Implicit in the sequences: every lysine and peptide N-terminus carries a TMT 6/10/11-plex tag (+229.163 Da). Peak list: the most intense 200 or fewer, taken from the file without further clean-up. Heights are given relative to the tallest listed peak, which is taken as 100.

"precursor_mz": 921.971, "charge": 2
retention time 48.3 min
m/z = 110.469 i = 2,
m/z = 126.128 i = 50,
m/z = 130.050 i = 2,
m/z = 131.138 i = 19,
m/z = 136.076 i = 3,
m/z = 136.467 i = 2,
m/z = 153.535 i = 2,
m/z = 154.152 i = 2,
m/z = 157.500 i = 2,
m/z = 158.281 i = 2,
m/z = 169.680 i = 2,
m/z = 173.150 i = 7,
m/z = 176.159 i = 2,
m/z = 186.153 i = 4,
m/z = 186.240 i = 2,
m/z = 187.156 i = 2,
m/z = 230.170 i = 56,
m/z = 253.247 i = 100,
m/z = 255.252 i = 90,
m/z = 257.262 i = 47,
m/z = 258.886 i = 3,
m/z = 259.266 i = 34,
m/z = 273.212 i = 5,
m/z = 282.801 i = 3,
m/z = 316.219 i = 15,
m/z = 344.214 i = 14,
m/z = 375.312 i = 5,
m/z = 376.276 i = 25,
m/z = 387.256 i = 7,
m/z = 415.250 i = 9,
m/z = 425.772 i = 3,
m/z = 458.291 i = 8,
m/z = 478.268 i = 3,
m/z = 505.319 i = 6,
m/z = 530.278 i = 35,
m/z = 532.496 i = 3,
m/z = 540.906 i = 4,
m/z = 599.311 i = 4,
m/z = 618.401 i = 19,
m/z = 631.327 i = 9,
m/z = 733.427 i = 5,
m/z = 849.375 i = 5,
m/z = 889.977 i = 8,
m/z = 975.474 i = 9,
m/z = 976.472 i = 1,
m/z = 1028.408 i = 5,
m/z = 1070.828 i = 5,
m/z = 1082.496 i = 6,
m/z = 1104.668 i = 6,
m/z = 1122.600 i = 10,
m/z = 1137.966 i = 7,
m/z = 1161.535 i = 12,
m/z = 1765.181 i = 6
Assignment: NADTM[Oxidation]NFADIEK
Probability correct: 99%
Theoretical neutral mass: 1841.9235 Da; Explained intensity: 42%; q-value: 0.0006; From protein: dihydrolipoyllysine-residue succinyltransferase (KIW84_020321, A0A9D4Y522); Residues: 339-350; Species: Pisum sativum; Order taken from the database: M5-A8
Annotated peaks: y1 (376.28), y2 (505.32), y3 (618.40), y4 (733.43), b1 (344.21), b2 (415.25), b3 (530.28), b4 (631.33), b7-CH4SO (975.47), b9-CH4SO (1161.54), a1 (316.22), a2 (387.26), cleaved tag (230.17), reporter (126.13), reporter (131.14), b7-CH4SO iso1 (976.47)

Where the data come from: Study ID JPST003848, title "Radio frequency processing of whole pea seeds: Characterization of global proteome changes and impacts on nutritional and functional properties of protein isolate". Material from Lathyrus oleraceus subsp. oleraceus was analysed. The sample: material: seed protein isolate. The proteins underwent trypsin digestion. The mass spectrometer was Q Exactive.